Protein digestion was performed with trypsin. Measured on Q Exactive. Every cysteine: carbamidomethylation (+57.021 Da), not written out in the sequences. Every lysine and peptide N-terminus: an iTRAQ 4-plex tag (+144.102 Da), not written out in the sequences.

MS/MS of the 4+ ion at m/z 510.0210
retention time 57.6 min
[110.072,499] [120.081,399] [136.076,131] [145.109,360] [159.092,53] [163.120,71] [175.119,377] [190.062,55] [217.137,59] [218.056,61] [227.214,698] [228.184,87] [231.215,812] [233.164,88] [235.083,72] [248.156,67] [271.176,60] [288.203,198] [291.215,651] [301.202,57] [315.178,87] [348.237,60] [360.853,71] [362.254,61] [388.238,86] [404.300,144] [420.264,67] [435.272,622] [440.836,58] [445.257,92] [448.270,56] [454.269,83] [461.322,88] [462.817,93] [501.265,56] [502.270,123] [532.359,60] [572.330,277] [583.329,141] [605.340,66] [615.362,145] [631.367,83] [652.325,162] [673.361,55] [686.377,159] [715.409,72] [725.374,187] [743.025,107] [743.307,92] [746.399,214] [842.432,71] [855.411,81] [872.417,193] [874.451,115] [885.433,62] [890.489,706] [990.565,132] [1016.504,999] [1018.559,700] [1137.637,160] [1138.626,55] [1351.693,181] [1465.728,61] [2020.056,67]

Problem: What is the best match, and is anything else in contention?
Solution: MLNKDQFADNHFIR 99%

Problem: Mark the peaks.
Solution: 1018.559 is b6; 435.272 is y3; 110.072 is H immonium; 120.081 is F immonium; 175.119 is y1; 145.109 is intact tag; 572.330 is y4; 288.203 is y2; 1351.693 is b9; 686.377 is y5; 615.362 is internal LNKD; 990.565 is a6; 388.238 is b4^2; 855.411 is y7-NH3; 248.156 is a1; 1465.728 is b10; 271.176 is y2-NH3; 501.265 is b6-NH3^2

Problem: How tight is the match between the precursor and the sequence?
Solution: Taking 510.0199 as the calculated m/z, the error equals +2.1 ppm.